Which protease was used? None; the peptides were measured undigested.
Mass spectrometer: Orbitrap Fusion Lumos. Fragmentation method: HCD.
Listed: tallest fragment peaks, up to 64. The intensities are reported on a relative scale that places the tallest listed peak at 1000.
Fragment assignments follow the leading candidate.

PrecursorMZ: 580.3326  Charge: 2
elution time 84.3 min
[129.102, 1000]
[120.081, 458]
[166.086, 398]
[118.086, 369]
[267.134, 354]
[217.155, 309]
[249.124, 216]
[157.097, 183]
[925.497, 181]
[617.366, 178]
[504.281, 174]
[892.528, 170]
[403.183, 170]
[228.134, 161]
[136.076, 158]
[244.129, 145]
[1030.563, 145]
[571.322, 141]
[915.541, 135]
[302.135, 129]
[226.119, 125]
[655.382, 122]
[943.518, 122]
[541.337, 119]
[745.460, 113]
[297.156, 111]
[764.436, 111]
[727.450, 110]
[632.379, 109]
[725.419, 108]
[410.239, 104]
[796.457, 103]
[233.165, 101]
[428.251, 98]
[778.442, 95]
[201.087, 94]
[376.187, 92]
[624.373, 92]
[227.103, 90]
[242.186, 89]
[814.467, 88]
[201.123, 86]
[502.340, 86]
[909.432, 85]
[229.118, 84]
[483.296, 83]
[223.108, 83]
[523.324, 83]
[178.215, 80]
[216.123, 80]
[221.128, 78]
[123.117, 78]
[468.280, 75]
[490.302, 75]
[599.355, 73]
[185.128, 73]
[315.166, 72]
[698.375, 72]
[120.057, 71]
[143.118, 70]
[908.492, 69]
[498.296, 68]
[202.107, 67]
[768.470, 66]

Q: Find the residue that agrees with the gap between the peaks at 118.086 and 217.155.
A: The two peaks differ by 99.069; this matches valine (V), residue mass 99.068.

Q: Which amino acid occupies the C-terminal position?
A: Valine, V.

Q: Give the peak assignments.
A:
y1 118.086
y2 217.155
b2 157.097
b3 228.134
b4 315.166
b5 428.251
b6 541.337
b9 814.467
b10 943.518
b4-H2O 297.156
b5-H2O 410.239
b6-H2O 523.324
b7-H2O 624.373
b8-H2O 725.419
b9-H2O 796.457
b10-H2O 925.497
a2 129.102
prec-H2O 2+ 571.322
internal-TAE 302.135
internal-TTAE 403.183

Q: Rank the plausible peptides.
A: {"GVASLLTTAEVV": "confident, 99%"}
Another precursor seems to contribute: KDFLKIFTF (2+), giving y1 166.086, b2 244.129, y2 267.134, b4 504.281, b5 632.379, y5 655.382, b6 745.460, y6 768.470, b7 892.528, y7 915.541, y8 1030.563